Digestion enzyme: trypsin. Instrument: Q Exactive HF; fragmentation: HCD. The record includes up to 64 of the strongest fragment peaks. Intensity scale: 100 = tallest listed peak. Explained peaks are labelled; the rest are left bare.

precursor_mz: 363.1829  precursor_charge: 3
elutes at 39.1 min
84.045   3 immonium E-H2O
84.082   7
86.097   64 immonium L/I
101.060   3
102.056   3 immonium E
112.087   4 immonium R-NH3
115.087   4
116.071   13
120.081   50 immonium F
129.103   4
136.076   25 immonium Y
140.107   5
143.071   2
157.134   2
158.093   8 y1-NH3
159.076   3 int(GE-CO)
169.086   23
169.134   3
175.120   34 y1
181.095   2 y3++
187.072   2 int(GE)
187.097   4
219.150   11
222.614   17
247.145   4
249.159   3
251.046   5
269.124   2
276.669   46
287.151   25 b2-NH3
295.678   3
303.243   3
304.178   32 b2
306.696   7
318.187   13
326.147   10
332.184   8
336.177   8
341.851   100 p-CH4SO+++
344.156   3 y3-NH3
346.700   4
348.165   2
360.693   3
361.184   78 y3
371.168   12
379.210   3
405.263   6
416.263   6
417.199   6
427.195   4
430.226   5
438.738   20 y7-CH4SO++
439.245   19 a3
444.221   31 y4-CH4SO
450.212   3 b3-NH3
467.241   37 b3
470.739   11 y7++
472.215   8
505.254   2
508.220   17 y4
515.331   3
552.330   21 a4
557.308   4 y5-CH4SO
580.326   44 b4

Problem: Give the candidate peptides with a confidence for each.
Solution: FRYLM(+15.99)GER
Confidence in the match: confident

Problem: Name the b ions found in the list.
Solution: b2, b3 and b4.